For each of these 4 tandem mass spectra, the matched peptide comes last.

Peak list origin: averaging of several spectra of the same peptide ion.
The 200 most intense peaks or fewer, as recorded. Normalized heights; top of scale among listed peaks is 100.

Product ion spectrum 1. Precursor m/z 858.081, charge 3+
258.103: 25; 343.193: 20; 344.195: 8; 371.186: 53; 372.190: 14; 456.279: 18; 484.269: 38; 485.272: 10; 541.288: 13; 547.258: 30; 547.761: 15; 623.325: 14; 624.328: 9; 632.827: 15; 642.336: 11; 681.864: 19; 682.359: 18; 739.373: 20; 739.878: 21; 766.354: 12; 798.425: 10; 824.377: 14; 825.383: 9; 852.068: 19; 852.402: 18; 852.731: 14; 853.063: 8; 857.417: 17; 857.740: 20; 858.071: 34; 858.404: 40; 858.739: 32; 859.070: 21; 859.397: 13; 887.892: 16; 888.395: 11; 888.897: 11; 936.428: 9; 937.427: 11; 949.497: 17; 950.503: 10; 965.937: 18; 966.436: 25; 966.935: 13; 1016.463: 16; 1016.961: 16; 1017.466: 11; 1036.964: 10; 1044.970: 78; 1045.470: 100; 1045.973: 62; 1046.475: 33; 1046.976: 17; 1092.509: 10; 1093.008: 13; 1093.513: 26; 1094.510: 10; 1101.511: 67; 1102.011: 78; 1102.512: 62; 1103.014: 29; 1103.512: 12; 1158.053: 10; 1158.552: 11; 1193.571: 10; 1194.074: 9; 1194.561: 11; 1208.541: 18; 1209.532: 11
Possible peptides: {"GEAIIGTGVGQHQMWAAQYYTYK": "fairly confident, 90%"}
Interpreted peaks: 258.103: b3; 343.193: a4; 344.195: a4 M+1; 371.186: b4; 372.190: b4 M+1; 456.279: a5; 484.269: b5; 485.272: b5 M+1; 541.288: b6; 642.336: b7; 798.425: b9; 852.068: parent-H2O^3; 852.402: parent-H2O^3 M+1; 852.731: parent-H2O^3 M+2; 853.063: parent-H2O^3 M+3; 858.071: parent^3; 858.404: parent^3 M+1; 858.739: parent^3 M+2; 859.070: parent^3 M+3; 887.892: y14^2; 888.395: y14^2 M+1; 888.897: y14^2 M+2; 936.428: y7; 937.427: y15^2; 965.937: y16^2; 966.436: y16^2 M+1; 966.935: y16^2 M+2; 1016.463: y17^2; 1016.961: y17^2 M+1; 1017.466: y17^2 M+2; 1044.970: y18^2; 1045.470: y18^2 M+1; 1045.973: y18^2 M+2; 1046.475: y18^2 M+3; 1092.509: y19-H2O^2; 1093.008: y19-H2O^2 M+1; 1093.513: y19-H2O^2 M+2; 1101.511: y19^2; 1102.011: y19^2 M+1; 1102.512: y19^2 M+2; 1103.014: y19^2 M+3; 1158.053: y20^2; 1158.552: y20^2 M+1

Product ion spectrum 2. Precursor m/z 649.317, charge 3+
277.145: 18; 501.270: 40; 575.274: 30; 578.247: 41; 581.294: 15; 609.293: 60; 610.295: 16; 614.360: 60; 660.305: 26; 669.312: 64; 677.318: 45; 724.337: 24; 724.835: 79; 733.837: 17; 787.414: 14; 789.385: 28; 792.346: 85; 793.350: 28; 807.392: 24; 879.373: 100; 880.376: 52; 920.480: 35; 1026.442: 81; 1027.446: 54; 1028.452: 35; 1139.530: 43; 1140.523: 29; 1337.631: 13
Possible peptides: {"GFYIQPTIFSDVQDGMK": "fairly confident, 90%"}
Interpreted peaks: 578.247: y5; 581.294: a5; 609.293: b5; 610.295: b5 M+1; 669.312: y12^2; 677.318: y6; 724.337: y13-H2O^2; 724.835: y13-NH3^2; 789.385: b7-H2O; 792.346: y7; 793.350: y7 M+1; 807.392: b7; 879.373: y8; 880.376: y8 M+1; 920.480: b8; 1026.442: y9; 1027.446: y9 M+1; 1028.452: y9 M+2; 1139.530: y10; 1140.523: y10 M+1; 1337.631: y12

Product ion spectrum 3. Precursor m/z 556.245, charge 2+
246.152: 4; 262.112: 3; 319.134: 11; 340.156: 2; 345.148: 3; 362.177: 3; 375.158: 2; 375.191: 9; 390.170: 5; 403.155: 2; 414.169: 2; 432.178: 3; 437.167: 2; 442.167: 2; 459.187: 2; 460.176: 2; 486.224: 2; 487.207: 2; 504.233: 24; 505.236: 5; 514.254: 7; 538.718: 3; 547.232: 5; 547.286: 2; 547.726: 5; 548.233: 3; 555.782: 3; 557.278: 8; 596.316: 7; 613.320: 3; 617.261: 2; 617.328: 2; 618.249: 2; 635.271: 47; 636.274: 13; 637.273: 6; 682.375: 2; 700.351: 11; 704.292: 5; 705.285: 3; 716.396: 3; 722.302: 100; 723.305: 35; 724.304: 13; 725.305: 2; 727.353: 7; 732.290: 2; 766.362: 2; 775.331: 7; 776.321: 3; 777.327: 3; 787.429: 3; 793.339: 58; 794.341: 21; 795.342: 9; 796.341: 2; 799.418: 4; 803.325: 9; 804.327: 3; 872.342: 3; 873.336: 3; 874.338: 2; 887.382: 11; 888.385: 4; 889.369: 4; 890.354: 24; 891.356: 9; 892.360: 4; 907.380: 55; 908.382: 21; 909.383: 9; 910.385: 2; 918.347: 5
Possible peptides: {"GFNASMEEAR": "confident, 99%"}
Interpreted peaks: 246.152: y2; 262.112: FN internal; 319.134: b3; 362.177: a4; 375.191: y3; 390.170: b4; 459.187: b5-H2O; 460.176: b5-NH3; 486.224: y4-H2O; 487.207: y4-NH3; 504.233: y4; 505.236: y4 M+1; 547.232: parent-H2O^2; 547.726: parent-NH3^2; 548.233: parent-NH3^2 M+1; 617.261: y5-H2O; 618.249: y5-NH3; 635.271: y5; 636.274: y5 M+1; 637.273: y5 M+2; 704.292: y6-H2O; 705.285: y6-H2O M+1; 722.302: y6; 723.305: y6 M+1; 724.304: y6 M+2; 725.305: y6 M+3; 775.331: y7-H2O; 776.321: y7-H2O M+1; 777.327: y7-H2O M+2; 793.339: y7; 794.341: y7 M+1; 795.342: y7 M+2; 796.341: y7 M+3; 889.369: y8-H2O; 890.354: y8-NH3; 891.356: y8-NH3 M+1; 892.360: y8-NH3 M+2; 907.380: y8; 908.382: y8 M+1; 909.383: y8 M+2; 910.385: y8 M+3

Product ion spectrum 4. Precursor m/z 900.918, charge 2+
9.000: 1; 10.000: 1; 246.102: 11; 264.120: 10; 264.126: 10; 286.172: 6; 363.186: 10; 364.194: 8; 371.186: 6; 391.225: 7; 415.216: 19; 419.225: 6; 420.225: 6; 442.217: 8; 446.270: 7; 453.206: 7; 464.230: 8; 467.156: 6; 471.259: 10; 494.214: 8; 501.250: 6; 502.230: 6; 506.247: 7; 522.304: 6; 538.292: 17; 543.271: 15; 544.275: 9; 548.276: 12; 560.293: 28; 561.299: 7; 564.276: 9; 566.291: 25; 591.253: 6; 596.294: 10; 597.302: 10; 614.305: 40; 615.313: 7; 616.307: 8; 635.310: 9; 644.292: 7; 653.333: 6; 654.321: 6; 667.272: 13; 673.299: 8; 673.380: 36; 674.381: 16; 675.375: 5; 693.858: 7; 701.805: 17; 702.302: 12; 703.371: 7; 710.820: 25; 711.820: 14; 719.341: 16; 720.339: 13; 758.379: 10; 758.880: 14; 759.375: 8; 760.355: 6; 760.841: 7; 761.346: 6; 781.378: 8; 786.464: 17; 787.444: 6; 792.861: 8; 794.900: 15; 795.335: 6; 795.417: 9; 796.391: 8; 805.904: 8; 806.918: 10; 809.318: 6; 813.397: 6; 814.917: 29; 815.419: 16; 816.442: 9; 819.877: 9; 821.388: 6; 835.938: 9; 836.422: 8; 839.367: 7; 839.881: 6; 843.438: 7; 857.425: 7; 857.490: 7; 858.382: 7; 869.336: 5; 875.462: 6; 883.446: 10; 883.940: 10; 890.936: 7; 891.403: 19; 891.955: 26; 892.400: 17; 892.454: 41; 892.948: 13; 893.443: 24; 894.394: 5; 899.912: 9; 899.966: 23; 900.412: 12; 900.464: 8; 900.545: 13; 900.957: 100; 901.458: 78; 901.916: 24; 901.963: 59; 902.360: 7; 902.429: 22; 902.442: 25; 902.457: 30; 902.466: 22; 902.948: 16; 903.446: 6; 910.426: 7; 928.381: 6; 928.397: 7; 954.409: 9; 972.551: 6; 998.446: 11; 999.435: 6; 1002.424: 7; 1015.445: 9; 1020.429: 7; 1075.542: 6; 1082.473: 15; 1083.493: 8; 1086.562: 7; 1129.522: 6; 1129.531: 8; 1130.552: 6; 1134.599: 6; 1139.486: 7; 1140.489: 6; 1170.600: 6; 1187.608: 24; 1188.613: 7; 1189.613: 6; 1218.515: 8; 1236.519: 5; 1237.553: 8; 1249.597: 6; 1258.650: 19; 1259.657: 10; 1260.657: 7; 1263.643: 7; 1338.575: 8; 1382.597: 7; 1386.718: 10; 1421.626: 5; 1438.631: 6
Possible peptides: {"GTIFFSQEGDGPTTVTGS": "confident, 99%"}
Interpreted peaks: 246.102: y3-H2O; 264.120: y3; 363.186: y4; 391.225: a4; 419.225: b4; 464.230: y5; 538.292: a5; 548.276: b5-H2O; 566.291: b5; 635.310: b6-H2O; 653.333: b6; 719.341: y8; 720.339: y8 M+1; 781.378: b7; 891.403: y10; 892.400: y10 M+1; 910.426: b8; 1002.424: y11-H2O; 1020.429: y11; 1082.473: b10; 1083.493: b10 M+1; 1139.486: b11; 1140.489: b11 M+1; 1218.515: b12-H2O; 1236.519: b12; 1382.597: y14; 1421.626: b14-NH3; 1438.631: b14

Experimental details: Sample: Zea mays. Which fragmentation method? CID.